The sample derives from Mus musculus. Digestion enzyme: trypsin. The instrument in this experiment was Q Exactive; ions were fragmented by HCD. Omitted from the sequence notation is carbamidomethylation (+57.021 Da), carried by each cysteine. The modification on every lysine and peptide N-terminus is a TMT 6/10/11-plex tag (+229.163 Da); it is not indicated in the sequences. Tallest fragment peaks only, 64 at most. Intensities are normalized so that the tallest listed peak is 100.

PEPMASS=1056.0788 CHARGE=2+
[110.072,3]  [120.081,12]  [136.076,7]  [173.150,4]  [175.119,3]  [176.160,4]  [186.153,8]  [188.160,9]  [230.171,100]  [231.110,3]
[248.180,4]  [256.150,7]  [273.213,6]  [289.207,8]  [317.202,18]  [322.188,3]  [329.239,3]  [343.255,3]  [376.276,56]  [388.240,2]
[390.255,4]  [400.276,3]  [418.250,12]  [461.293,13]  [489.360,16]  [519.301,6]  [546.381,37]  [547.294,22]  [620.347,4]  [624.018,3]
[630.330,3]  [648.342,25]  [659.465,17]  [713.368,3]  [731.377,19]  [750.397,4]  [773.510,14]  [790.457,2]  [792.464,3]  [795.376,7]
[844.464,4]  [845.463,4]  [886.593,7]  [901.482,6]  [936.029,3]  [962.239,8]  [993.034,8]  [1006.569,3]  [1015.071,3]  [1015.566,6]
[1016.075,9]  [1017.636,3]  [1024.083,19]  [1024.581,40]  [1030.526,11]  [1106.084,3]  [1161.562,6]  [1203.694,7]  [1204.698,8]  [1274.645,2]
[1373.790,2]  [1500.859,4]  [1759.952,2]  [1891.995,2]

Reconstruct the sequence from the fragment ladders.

The neutral mass calculated from the precursor m/z 1056.0788 and charge 2+ is 2110.143 Da.

The y-ion series, read from the C-terminus, with a start of 19.018 (water plus a proton):
y1 376.276: +357.258 = K(+229.16)
y2 489.360: +113.084 = L/I
y3 546.381: +57.021 = G
y4 659.465: +113.084 = L/I
y5 773.510: +114.045 = N
y6 886.593: +113.083 = L/I
y7 1017.636: +131.043 = M
y9 1203.694: +186.058 = a gap that fits A + D, or E + G (order open)
From the last y ion to the whole peptide (MH+): 907.46 = residues left unassigned

b series, reading in from the N-terminus, initial value a proton (1.007):
b1 317.202: +316.195 = S with the terminal +229.16
b2 418.250: +101.048 = T
b3 547.294: +129.044 = E
b4 648.342: +101.048 = T
b5 795.376: +147.034 = M(+15.99)

Between the cleavages of b 795.376 and y 1203.694, by the precursor mass: 113.09 = L/I

Together the steps give STETM[+15.9949]L<186.058>MLNLGLK, with each open stretch written as its mass. Any L could be I.

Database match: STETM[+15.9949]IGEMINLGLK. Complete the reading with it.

186.058 = GE (calculated 186.064)
Total: 2110.142 Da calculated, 2110.143 Da from the precursor.

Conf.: confident
Explained peaks: cleaved tag 230.171, a1 289.207, b1 317.202, y1 376.276, a2 390.255, b2 418.250, y2 489.360, a3 519.301, y3 546.381, b3 547.294, a4 620.347, b4-H2O 630.330, b4 648.342, y4 659.465, b5-CH4SO 731.377, y5 773.510, b5 795.376, b6-CH4SO 844.464, b6-CH4SO iso1 845.463, y6 886.593, b7-CH4SO 901.482, y7 1017.636, parent-CH4SO^2 1024.083, parent-CH4SO^2 iso1 1024.581, b8-CH4SO 1030.526, b9-CH4SO 1161.562, y9 1203.694, y9 iso1 1204.698, b10-CH4SO 1274.645, y12-CH4SO 1500.859